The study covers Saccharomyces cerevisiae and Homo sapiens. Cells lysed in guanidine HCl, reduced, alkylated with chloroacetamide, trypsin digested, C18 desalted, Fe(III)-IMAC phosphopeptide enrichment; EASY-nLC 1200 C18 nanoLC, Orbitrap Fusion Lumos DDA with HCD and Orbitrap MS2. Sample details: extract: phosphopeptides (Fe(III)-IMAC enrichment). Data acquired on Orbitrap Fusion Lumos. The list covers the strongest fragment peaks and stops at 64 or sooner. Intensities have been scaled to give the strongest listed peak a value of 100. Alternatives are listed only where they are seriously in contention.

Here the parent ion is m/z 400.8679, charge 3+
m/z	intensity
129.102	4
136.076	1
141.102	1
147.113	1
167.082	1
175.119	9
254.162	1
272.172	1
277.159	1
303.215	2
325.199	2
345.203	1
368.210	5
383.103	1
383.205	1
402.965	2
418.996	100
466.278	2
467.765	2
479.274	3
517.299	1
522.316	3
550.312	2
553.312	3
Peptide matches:
* S[+79.9663]VRPGASYKR (confidence 99%)
Modified residues: phosphorylation on S1
Molecular formula: C48H82N17O17P
Theoretical neutral mass: 1199.5812 Da
Mass error: +0.5 ppm
Matched intensity: 23%
Bond coverage: 6 of 9
Assignments: 175.119 y1, 303.215 y2, 466.278 y3, 553.312 y4, 277.159 y4 2+, 467.765 y8 2+, 517.299 y9 2+, 345.203 y9 3+, 325.199 b3-H3PO4, 479.274 b5-H3PO4, 550.312 b6-H3PO4, 368.210 precursor-H3PO4 3+, 136.076 imm(Y)